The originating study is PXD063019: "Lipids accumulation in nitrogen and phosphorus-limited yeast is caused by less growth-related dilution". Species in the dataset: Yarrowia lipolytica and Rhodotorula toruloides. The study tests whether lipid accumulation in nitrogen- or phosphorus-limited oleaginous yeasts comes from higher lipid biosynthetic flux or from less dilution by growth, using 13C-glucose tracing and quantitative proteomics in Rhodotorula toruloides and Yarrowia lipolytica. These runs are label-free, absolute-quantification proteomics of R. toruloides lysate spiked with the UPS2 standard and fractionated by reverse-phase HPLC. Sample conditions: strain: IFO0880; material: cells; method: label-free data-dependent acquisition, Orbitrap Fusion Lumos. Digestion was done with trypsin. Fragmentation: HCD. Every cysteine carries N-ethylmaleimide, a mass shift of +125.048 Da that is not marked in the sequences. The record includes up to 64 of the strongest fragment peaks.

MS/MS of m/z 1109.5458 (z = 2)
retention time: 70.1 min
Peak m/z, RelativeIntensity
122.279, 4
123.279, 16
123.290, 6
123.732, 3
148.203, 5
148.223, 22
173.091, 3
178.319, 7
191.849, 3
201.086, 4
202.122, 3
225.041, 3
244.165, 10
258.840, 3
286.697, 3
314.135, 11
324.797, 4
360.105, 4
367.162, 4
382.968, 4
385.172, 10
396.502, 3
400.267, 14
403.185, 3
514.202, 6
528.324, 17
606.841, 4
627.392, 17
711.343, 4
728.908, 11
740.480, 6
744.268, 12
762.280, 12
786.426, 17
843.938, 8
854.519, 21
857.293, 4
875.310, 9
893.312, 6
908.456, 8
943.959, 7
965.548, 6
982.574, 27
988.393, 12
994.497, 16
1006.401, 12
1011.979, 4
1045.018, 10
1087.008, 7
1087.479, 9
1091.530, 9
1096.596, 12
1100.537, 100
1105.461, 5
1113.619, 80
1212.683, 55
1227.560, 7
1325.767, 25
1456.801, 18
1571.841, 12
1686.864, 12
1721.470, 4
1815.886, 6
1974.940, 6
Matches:
1. ETTAEDDMLVMQNLVQRPK, 0.99
Modifications: none | Chemical formula: C92H156N26O33S2 | Calculated mass: 2217.0770 Da | Error: +0.0 ppm | Intensity explained: 82% | Cleavages seen: 17 of 18 | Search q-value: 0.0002
Assigned peaks: 244.165 y2, 400.267 y3, 528.324 y4, 627.392 y5, 740.480 y6, 854.519 y7, 982.574 y8, 1113.619 y9, 1212.683 y10, 606.841 y10 2+, 1325.767 y11, 1456.801 y12, 728.908 y12 2+, 1571.841 y13, 786.426 y13 2+, 1686.864 y14, 843.938 y14 2+, 1815.886 y15, 908.456 y15 2+, 943.959 y16 2+, 994.497 y17 2+, 1045.018 y18 2+, 403.185 b4, 762.280 b7, 893.312 b8, 1006.401 b9, 1105.461 b10, 1974.940 b17, 965.548 y8-NH3, 1096.596 y9-NH3, 314.135 b3-H2O, 385.172 b4-H2O, 744.268 b7-H2O, 875.310 b8-H2O, 988.393 b9-H2O, 1087.479 b10-H2O, 1100.537 p-H2O 2+, 173.091 internal TA, 201.086 internal AE, 360.105 internal EDD